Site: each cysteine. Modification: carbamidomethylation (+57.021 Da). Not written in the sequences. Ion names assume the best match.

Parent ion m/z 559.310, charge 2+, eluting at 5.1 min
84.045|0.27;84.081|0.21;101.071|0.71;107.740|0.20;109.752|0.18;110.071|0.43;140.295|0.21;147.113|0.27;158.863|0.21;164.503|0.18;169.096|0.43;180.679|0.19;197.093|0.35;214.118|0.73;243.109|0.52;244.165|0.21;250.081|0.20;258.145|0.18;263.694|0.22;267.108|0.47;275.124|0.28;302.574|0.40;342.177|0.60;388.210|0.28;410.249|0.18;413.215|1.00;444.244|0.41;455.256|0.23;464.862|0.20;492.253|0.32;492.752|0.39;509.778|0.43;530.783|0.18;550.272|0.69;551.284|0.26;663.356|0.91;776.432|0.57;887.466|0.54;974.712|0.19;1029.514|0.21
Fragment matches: y1 147.113, y3 413.215, y4 550.272, y5 663.356, y6 776.432, y8++ 509.778, b2 214.118, b3 342.177, b4 455.256, y2-H2O 258.145, y7-NH3 887.466, y7-NH3++ 444.244, b2-NH3 197.093, int(NQ) 243.109, int(HE) 267.108, int(HH) 275.124, int(LHH) 388.210, imm(E-H2O) 84.045, imm(K-NH3) 84.081, imm(Q) 101.071, imm(H) 110.071
Proposed sequence: VNQILHHEK - secure
Calculated monoisotopic mass: 1116.6040 Da | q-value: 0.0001 | Organism: Aspergillus brasiliensis | Neutral mass: 1116.605 Da

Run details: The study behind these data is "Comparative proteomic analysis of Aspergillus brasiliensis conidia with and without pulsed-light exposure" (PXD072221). The sample was prepared from Aspergillus brasiliensis CBS 101740. Proteins briefly migrated in SDS-PAGE, excised as a single band, cysteines alkylated, trypsin digested; label-free LC-MS/MS on a Q Exactive HF. Sample details: strain: CBS 101740; material: conidia; treatment: pulsed light; dose: 1.24 J/cm2. The digesting enzyme was trypsin. Analysis was carried out on Q Exactive HF.